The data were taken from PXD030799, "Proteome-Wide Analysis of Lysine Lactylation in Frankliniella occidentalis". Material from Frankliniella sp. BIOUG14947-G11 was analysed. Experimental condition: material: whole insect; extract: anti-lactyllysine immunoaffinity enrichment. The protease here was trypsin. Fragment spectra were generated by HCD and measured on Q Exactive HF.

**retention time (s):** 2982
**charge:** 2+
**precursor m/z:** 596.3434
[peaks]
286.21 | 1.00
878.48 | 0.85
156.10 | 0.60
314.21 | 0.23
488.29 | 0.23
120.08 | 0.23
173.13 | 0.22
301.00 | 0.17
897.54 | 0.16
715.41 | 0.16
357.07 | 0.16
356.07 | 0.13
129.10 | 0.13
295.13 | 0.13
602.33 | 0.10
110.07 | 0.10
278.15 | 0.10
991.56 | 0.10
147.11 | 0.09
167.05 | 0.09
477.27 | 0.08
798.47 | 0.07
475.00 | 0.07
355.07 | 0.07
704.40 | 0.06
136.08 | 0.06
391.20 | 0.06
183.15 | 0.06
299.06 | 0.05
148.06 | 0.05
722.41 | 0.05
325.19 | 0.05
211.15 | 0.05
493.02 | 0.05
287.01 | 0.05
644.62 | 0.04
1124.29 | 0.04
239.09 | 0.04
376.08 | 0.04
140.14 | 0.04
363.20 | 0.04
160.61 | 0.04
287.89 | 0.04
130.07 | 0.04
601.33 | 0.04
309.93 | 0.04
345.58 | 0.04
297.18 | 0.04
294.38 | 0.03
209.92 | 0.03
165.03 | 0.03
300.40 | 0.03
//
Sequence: K[Lactyl]IYLNPIMK
Confidence: high, 90%
Molecular formula: C56H94N12O14S | Theoretical neutral mass: 1190.6733 Da | Matched intensity: 56% | Residues whose order the peaks leave open: P6-I7
Identified fragments: 147.11 (y1); 278.15 (y2); 488.29 (y4); 602.33 (y5); 715.41 (y6); 878.48 (y7); 991.56 (y8); 314.21 (b2); 477.27 (b3); 704.40 (b5); 129.10 (y1-H2O); 297.18 (b2-NH3); 173.13 (a1); 286.21 (a2); 183.15 (internal PI-CO); 211.15 (internal PI); 325.19 (internal LNP); 391.20 (internal YLN); 136.08 (immonium Y)